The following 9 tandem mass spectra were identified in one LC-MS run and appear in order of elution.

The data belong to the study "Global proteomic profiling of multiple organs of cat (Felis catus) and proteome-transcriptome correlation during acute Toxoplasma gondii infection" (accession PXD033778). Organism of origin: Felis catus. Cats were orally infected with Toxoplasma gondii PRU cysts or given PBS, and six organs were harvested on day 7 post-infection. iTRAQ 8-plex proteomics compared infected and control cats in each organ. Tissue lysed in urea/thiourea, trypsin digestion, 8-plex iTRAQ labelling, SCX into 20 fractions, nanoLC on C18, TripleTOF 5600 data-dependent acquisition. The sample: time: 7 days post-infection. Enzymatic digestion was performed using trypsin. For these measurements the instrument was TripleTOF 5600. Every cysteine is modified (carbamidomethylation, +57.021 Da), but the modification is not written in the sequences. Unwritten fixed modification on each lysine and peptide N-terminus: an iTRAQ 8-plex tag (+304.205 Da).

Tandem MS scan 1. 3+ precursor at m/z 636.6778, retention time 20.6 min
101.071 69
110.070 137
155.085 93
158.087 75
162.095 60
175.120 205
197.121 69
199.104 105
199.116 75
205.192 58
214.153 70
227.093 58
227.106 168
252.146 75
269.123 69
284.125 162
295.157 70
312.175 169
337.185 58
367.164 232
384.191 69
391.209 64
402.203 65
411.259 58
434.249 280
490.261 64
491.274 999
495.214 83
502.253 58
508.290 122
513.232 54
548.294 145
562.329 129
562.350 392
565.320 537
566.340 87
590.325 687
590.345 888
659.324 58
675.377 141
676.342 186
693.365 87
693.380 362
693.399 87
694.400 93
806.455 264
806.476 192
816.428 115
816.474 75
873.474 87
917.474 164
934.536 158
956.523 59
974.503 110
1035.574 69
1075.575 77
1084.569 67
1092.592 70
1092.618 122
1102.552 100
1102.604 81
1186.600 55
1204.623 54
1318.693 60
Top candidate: EGVPEGTQLQGPVHR (99%)
Labelled peaks:
101.071 → imm. Q
110.070 → imm. H
175.120 → y1
284.125 → internal PEG
295.157 → y2-NH3
312.175 → y2
391.209 → internal GPVH
434.249 → b1
491.274 → b2
508.290 → y4
513.232 → internal PEGTQ
548.294 → y5-NH3
562.350 → a3
565.320 → y5
590.345 → b3
676.342 → y6-NH3
693.380 → y6
806.455 → y7
816.428 → b5
873.474 → b6
934.536 → y8
974.503 → b7
1035.574 → y9
1075.575 → y10-NH3
1084.569 → b8-H2O
1092.592 → y10
1102.552 → b8
1204.623 → y11-NH3
1318.693 → y12

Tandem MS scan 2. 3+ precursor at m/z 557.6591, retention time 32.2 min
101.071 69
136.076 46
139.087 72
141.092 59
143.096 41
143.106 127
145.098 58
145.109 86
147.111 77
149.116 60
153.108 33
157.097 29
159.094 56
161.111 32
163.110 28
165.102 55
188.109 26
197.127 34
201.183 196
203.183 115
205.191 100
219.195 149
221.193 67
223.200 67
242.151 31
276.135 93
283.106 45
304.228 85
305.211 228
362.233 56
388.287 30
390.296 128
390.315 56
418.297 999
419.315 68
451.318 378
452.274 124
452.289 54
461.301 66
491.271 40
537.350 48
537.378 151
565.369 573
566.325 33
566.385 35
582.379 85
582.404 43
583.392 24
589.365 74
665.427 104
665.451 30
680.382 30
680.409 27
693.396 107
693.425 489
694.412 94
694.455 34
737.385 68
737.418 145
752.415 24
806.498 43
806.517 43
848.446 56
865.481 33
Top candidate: LFQIQGNDK (99%)
Labelled peaks:
101.071 → imm. Q
242.151 → internal QI
276.135 → internal FQ
390.296 → a1
418.297 → b1
451.318 → y1
537.378 → a2
565.369 → b2
665.427 → a3
680.382 → y3
693.425 → b3
737.418 → y4
806.517 → b4
848.446 → y5-NH3
865.481 → y5

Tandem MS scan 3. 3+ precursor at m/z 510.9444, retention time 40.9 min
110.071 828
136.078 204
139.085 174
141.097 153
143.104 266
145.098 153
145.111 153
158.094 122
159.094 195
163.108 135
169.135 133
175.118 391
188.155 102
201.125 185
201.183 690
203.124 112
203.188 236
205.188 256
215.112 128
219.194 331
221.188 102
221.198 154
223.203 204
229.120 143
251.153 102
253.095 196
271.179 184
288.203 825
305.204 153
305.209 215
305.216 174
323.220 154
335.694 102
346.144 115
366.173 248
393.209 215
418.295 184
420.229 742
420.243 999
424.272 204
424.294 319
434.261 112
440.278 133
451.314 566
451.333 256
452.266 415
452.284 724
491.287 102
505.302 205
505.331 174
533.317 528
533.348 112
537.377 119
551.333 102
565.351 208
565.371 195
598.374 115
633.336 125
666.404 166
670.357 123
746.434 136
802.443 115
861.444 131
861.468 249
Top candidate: DLHDLMVDLR (99%)
Labelled peaks:
110.071 → imm. H
158.094 → y1-NH3
175.118 → y1
271.179 → y2-NH3
288.203 → y2
305.209 → intact tag
335.694 → b3(2+)
346.144 → internal MVD
393.209 → b4(2+)
420.243 → b1
505.331 → a2
533.317 → b2
633.336 → y5
746.434 → y6
861.444 → y7

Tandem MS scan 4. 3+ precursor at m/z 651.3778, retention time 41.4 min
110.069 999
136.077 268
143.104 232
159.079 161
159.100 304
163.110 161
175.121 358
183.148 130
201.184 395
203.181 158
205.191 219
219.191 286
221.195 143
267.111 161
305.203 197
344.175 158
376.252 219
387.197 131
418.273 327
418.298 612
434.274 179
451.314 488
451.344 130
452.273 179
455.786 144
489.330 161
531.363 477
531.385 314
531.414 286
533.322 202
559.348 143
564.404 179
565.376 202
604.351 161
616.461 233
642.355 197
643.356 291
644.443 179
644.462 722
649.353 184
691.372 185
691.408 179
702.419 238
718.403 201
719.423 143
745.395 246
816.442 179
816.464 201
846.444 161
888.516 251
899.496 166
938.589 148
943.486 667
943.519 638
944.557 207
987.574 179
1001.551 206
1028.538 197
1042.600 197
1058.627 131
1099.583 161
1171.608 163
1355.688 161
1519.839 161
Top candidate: LLLHEVPTGEVWVR (99%)
Labelled peaks:
110.069 → imm. H
175.121 → y1
418.298 → b1
455.786 → b5(2+)
531.385 → b2
616.461 → a3
644.462 → b3
745.395 → y6
846.444 → y7
943.486 → y8
1171.608 → y10

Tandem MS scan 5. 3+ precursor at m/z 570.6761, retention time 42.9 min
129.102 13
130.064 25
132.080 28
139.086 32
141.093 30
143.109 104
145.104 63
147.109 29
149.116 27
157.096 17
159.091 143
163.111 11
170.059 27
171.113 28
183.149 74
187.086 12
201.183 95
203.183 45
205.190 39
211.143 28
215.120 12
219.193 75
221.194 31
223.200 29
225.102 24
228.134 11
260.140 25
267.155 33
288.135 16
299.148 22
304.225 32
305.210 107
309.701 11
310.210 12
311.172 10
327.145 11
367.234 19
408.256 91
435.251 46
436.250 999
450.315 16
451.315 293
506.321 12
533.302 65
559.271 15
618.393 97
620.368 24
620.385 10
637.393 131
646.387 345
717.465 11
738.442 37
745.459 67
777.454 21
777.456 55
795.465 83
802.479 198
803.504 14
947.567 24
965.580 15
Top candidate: MPIVGLGTWK (99%)
Labelled peaks:
129.102 → internal VG-CO
157.096 → internal VG
159.091 → imm. W
171.113 → internal GL
183.149 → internal PI-CO
211.143 → internal PI
228.134 → internal GLG
260.140 → internal TW-CO
288.135 → internal TW
305.210 → intact tag
310.210 → internal PIV
367.234 → internal PIVG
408.256 → a1
436.250 → b1
451.315 → y1
533.302 → b2
618.393 → a3
620.368 → y2-NH3
637.393 → y2
646.387 → b3
717.465 → a4
738.442 → y3
745.459 → b4
777.456 → y4-H2O
795.465 → y4
802.479 → b5
947.567 → y6-H2O
965.580 → y6

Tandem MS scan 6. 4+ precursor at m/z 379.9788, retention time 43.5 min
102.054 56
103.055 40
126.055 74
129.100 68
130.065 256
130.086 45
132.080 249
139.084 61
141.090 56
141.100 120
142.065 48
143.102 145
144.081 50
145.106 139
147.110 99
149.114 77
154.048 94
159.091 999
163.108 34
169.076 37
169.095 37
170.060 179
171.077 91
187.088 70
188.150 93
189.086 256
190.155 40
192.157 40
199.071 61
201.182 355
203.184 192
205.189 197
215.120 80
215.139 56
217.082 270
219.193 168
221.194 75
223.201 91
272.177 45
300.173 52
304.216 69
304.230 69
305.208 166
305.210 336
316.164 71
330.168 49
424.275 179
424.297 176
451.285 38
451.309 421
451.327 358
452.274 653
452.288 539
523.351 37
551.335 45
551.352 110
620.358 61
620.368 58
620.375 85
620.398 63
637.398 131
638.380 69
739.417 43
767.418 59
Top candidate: FVSELWK (99%)
Labelled peaks:
102.054 → imm. E
159.091 → imm. W
330.168 → internal SEL
451.327 → y1
452.288 → b1
523.351 → a2
551.352 → b2
620.368 → b3-H2O
637.398 → y2
638.380 → b3
767.418 → b4

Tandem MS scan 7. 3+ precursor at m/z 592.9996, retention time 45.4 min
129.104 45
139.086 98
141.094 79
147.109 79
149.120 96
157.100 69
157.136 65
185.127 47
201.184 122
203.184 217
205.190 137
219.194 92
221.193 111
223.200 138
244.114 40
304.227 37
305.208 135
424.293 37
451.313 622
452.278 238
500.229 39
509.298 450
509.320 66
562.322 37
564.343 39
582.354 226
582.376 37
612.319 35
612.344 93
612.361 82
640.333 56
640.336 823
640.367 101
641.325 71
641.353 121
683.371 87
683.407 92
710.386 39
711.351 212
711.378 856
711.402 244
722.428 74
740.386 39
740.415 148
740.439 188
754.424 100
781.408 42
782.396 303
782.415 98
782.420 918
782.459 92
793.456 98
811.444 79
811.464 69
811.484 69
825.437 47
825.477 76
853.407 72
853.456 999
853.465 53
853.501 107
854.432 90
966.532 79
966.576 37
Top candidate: FGMAAALAGTMK (99%)
Labelled peaks:
185.127 → internal AL
424.293 → a1
451.313 → y1
452.278 → b1
509.298 → b2
564.343 → y2-H2O
582.354 → y2
612.344 → a3
640.336 → b3
683.407 → y3
711.378 → b4
722.428 → y4-H2O
740.439 → y4
754.424 → a5
782.415 → b5
793.456 → y5-H2O
811.464 → y5
853.456 → b6
966.532 → b7

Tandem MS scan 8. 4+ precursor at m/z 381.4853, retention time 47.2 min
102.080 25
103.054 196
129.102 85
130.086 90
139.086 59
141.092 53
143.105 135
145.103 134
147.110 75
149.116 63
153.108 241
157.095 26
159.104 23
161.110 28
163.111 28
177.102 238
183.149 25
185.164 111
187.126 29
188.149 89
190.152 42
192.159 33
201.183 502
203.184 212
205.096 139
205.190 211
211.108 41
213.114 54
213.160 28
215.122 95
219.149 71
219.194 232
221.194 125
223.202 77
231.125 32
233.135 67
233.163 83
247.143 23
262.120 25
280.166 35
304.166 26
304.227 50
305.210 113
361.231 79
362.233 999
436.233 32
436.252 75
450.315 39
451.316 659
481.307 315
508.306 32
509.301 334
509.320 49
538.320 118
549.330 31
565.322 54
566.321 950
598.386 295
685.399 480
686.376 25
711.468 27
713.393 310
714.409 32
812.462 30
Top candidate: GFGFVLFK (99%)
Labelled peaks:
177.102 → internal FG-CO
185.164 → internal VL-CO
205.096 → internal FG
213.160 → internal VL
219.149 → internal FV-CO
247.143 → internal FV
304.166 → internal GFV
305.210 → intact tag
362.233 → b1
451.316 → y1
481.307 → a2
509.301 → b2
538.320 → a3
566.321 → b3
598.386 → y2
685.399 → a4
711.468 → y3
713.393 → b4
812.462 → b5

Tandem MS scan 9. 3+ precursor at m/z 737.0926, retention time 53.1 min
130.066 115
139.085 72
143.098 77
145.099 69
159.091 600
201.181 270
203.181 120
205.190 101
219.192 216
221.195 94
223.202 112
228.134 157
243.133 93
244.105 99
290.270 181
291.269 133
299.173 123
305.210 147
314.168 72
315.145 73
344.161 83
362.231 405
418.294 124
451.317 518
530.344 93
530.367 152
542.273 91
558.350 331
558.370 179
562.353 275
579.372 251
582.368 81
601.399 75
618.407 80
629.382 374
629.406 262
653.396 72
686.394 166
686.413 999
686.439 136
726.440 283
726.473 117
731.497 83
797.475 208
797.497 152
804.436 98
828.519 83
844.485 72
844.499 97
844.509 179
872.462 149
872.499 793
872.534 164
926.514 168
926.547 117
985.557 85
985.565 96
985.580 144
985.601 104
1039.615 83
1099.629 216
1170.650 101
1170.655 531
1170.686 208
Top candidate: GPVAGWLNALEAFQK (99%)
Labelled peaks:
159.091 → imm. W
228.134 → internal LN
243.133 → internal LE
244.105 → internal GW
305.210 → intact tag
314.168 → internal ALE
315.145 → internal AGW
362.231 → b1
451.317 → y1
530.367 → a3
558.350 → b3
562.353 → y2-NH3
579.372 → y2
629.382 → b4
686.413 → b5
726.440 → y3
797.475 → y4
844.499 → a6
872.499 → b6
926.514 → y5
985.580 → b7
1039.615 → y6
1099.629 → b8
1170.655 → b9